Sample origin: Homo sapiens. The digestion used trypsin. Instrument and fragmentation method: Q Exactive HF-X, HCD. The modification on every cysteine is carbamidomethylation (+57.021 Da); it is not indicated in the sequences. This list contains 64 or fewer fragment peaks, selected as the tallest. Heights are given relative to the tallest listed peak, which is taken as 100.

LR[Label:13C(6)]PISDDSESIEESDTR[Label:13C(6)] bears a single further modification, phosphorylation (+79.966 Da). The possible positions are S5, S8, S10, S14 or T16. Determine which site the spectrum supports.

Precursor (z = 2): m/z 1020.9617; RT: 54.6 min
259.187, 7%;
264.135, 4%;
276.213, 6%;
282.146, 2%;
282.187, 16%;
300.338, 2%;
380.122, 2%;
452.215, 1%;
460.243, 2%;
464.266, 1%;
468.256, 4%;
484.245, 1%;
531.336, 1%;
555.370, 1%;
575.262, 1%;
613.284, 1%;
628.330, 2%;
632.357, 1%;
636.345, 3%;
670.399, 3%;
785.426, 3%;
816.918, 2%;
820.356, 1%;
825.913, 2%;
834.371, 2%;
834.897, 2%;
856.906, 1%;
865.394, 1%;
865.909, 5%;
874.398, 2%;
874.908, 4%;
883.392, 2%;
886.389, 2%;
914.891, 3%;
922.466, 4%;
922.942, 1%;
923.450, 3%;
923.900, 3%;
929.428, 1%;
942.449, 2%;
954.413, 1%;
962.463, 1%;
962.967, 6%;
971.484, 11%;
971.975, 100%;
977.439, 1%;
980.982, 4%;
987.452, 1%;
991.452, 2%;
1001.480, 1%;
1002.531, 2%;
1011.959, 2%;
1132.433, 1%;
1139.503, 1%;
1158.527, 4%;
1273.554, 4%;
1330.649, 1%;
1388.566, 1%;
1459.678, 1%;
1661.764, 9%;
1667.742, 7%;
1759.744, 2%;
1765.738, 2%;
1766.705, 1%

S5 carries the modification: LR[Label:13C(6)]PIS[Phospho]DDSESIEESDTR[Label:13C(6)]. Supporting ion data: b7 at 883.392, y10 at 1158.527 and y11 at 1273.554. Fit: S5, not S8. The site that agrees with b7 at 883.392, y10 at 1158.527 and y11 at 1273.554 is S5 and not S10. Putting the modification on S5 matches b7 at 883.392, y10 at 1158.527 and y11 at 1273.554; putting it on S14 does not.

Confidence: confident
Fragment matches: 259.187 = b2-NH3, 276.213 = b2, 282.187 = y2, 484.245 = y4, 555.370 = b5-H3PO4, 613.284 = y5, 670.399 = b6-H3PO4, 785.426 = b7-H3PO4, 834.371 = y15-H3PO4++, 865.394 = b7-H2O, 883.392 = b7, 942.449 = y8, 971.975 = precursor-H3PO4++, 1011.959 = precursor-H2O++, 1158.527 = y10, 1273.554 = y11, 1330.649 = b12-H3PO4, 1388.566 = y12, 1661.764 = b15-H3PO4, 1667.742 = y15-H3PO4, 1759.744 = b15, 1765.738 = y15